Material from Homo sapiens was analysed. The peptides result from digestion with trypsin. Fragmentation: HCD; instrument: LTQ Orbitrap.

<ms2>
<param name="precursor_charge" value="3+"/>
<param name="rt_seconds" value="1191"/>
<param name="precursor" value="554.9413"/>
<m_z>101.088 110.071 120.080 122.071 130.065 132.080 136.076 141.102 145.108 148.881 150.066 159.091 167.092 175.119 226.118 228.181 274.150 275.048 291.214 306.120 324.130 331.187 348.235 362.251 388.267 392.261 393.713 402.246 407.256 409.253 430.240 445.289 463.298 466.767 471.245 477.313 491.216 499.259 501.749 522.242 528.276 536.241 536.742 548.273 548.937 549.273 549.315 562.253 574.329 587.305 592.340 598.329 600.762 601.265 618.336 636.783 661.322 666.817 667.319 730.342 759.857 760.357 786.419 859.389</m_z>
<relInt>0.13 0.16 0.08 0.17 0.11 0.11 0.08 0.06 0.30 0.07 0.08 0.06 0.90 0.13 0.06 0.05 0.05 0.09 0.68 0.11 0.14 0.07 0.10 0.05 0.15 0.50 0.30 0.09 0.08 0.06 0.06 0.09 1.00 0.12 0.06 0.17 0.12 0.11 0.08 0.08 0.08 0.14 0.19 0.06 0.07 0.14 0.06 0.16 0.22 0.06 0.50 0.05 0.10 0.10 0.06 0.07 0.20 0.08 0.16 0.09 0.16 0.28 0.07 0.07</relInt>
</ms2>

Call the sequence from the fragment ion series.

Given a precursor m/z of 554.9413 and a charge of 3+, the neutral mass equals 1661.802 Da.

For the y series, read from the C-terminus and start from water plus a proton (19.018):
y1 291.214: +272.196 = K(+144.10)
y2 392.261: +101.047 = T
y3 463.298: +71.037 = A
y4 592.340: +129.042 = E
y5 786.419: +194.079 = H(+57.02)
MH+ minus the last y ion: 876.39 = a gap of unknown composition

b series, reading in from the N-terminus, initial value a proton (1.007):
b1 331.187: +330.180 = W with the terminal +144.10
b2 491.216: +160.029 = C(+57.02)
b3 562.253: +71.037 = A
b4 661.322: +99.069 = V

The complement of y 786.419 lies 216.08 from b 661.322: maybe D + T, or E + S; order not shown

Sequence with mass gaps: (+144.10)-WC(+57.02)AV{216.08}H(+57.02)EATK(+144.10).

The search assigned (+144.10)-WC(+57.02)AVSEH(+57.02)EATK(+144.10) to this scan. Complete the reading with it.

216.08 Da is SE, whose residues add up to 216.075.
Calculated mass 1661.808 Da; observed 1661.802 Da.

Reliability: good
Peak identities: 291.214 (y1), 392.261 (y2), 463.298 (y3), 592.340 (y4), 786.419 (y5), 393.713 (y5^2), 501.749 (y7^2), 666.817 (y10^2), 331.187 (b1), 491.216 (b2), 562.253 (b3), 661.322 (b4), 536.241 (b7^2), 600.762 (b8^2), 445.289 (y3-H2O), 574.329 (y4-H2O), 730.342 (b5-H2O), 859.389 (b6-H2O), 548.937 (parent-H2O^3), 306.120 (int(EH(+57.02)-H2O)), 324.130 (int(EH(+57.02))), 110.071 (immonium H), 159.091 (immonium W), 145.108 (whole tag), 601.265 (b8^2 iso1)